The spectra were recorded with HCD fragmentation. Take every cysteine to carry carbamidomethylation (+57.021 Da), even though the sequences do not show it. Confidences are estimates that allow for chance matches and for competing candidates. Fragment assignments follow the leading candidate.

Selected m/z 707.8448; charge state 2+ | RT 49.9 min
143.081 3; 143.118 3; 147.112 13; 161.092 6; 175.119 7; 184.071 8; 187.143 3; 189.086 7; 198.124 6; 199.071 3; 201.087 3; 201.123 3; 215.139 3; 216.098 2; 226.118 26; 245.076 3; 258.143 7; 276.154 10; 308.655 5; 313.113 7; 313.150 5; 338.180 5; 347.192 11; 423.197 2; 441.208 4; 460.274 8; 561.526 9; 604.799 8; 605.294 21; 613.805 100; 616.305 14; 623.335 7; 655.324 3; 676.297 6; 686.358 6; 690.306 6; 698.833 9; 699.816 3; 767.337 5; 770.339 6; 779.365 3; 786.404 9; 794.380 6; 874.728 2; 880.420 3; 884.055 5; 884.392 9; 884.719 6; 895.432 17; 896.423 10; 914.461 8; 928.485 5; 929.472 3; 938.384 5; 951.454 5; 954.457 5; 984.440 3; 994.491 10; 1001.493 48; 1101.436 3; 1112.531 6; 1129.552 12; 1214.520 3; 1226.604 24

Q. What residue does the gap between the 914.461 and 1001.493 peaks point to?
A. Difference 87.032, in line with serine (S) (residue mass 87.032).

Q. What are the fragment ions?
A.
  147.112 y1
  161.092 a2
  189.086 b2
  198.124 internal PQ-CO
  201.087 internal AE
  216.098 internal QS
  226.118 internal PQ
  258.143 a3
  276.154 y2
  313.150 internal PQS
  347.192 y3
  441.208 internal PQSQ
  460.274 y4
  604.799 y10-H2O++
  605.294 y10-NH3++
  613.805 y10++
  623.335 y5
  655.324 y11-H2O++
  698.833 prec-H2O++
  767.337 internal PQSQYY
  786.404 y6
  914.461 y7
  938.384 b8-NH3
  1001.493 y8
  1112.531 y9-NH3
  1129.552 y9
  1226.604 y10

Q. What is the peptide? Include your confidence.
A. STPQSQYYLAEK, almost certain

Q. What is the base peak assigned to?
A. m/z 613.805 is identified as y10++, representing the last 10 residues (PQSQYYLAEK), charge 2+.

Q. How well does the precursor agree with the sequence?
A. The expected m/z is 707.8461, making the error -1.8 ppm.

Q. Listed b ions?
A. b2.

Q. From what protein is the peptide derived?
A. Tyrosine-protein kinase BTK (BTK, Q06187), residues 338 to 349.